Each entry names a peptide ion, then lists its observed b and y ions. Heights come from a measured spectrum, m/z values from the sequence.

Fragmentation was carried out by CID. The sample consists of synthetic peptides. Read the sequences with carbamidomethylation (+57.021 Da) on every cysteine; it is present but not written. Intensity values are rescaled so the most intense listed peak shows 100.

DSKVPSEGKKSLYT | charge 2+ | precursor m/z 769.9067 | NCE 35
Mz 283.1288 Int 1 (y2)
Mz 331.1612 Int 6 (b3)
Mz 430.2296 Int 30 (b4)
Mz 555.2955 Int 4 (y10^2+)
Mz 604.8297 Int 5 (y11^2+)
Mz 611.3399 Int 4 (y5)
Mz 628.8459 Int 9 (b12^2+)
Mz 668.8772 Int 3 (y12^2+)
Mz 710.3776 Int 33 (b13^2+)
Mz 712.3932 Int 41 (y13^2+)
Mz 739.4349 Int 3 (y6)
Mz 743.3570 Int 3 (b7)
Mz 796.4564 Int 6 (y7)
Mz 925.4989 Int 1 (y8)
Mz 928.4734 Int 3 (b9)
Mz 1012.5309 Int 3 (y9)
Mz 1056.5684 Int 3 (b10)
Mz 1109.5837 Int 100 (y10)
Mz 1208.6521 Int 8 (y11)
Mz 1256.6844 Int 3 (b12)

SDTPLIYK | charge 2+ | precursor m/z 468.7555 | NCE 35
Mz 147.1128 Int 3 (y1)
Mz 203.0663 Int 35 (b2)
Mz 304.1139 Int 26 (b3)
Mz 310.1761 Int 21 (y2)
Mz 367.7260 Int 20 (y6^2+)
Mz 423.2602 Int 5 (y3)
Mz 514.2507 Int 2 (b5)
Mz 536.3442 Int 2 (y4)
Mz 627.3348 Int 12 (b6)
Mz 633.3970 Int 69 (y5)
Mz 734.4447 Int 100 (y6)
Mz 790.3981 Int 5 (b7)
Mz 849.4716 Int 2 (y7)

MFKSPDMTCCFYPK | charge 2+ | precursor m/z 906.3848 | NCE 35
Mz 279.1162 Int 2 (b2)
Mz 407.2289 Int 16 (y3)
Mz 494.2432 Int 37 (b4)
Mz 554.2973 Int 2 (y4)
Mz 591.2960 Int 1 (b5)
Mz 629.7398 Int 1 (b10^2+)
Mz 659.7669 Int 4 (y10^2+)
Mz 703.2829 Int 6 (y11^2+)
Mz 706.3229 Int 10 (b6)
Mz 714.3279 Int 4 (y5)
Mz 767.3304 Int 49 (y12^2+)
Mz 784.8057 Int 1 (b12^2+)
Mz 833.3320 Int 2 (b13^2+)
Mz 837.3633 Int 5 (b7)
Mz 840.8646 Int 12 (y13^2+)
Mz 874.3586 Int 10 (y6)
Mz 938.4110 Int 2 (b8)
Mz 975.4063 Int 11 (y7)
Mz 1098.4417 Int 2 (b9)
Mz 1106.4468 Int 21 (y8)
Mz 1221.4738 Int 5 (y9)
Mz 1258.4723 Int 1 (b10)
Mz 1318.5265 Int 100 (y10)
Mz 1405.5585 Int 63 (y11)
Mz 1533.6534 Int 3 (y12)
Mz 1568.6041 Int 16 (b12)

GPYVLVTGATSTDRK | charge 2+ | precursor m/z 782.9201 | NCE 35
Mz 303.2139 Int 16 (y2)
Mz 318.1448 Int 11 (b3)
Mz 389.7063 Int 13 (y7^2+)
Mz 417.2133 Int 9 (b4)
Mz 418.2408 Int 4 (y3)
Mz 468.7409 Int 1 (y9^2+)
Mz 518.2751 Int 2 (y10^2+)
Mz 519.2885 Int 4 (y4)
Mz 530.2973 Int 22 (b5)
Mz 574.8171 Int 4 (y11^2+)
Mz 606.3206 Int 14 (y5)
Mz 624.3513 Int 13 (y12^2+)
Mz 629.3657 Int 25 (b6)
Mz 705.8830 Int 9 (y13^2+)
Mz 707.3682 Int 28 (y6)
Mz 709.8674 Int 4 (b14^2+)
Mz 730.4134 Int 19 (b7)
Mz 754.4094 Int 10 (y14^2+)
Mz 787.4349 Int 1 (b8)
Mz 835.4268 Int 70 (y8)
Mz 858.4720 Int 8 (b9)
Mz 936.4745 Int 100 (y9)
Mz 959.5197 Int 7 (b10)
Mz 1035.5430 Int 66 (y10)
Mz 1046.5516 Int 2 (b11)
Mz 1147.5994 Int 1 (b12)
Mz 1148.6270 Int 49 (y11)
Mz 1247.6954 Int 9 (y12)
Mz 1262.6263 Int 14 (b13)
Mz 1410.7587 Int 3 (y13)
Mz 1418.7274 Int 7 (b14)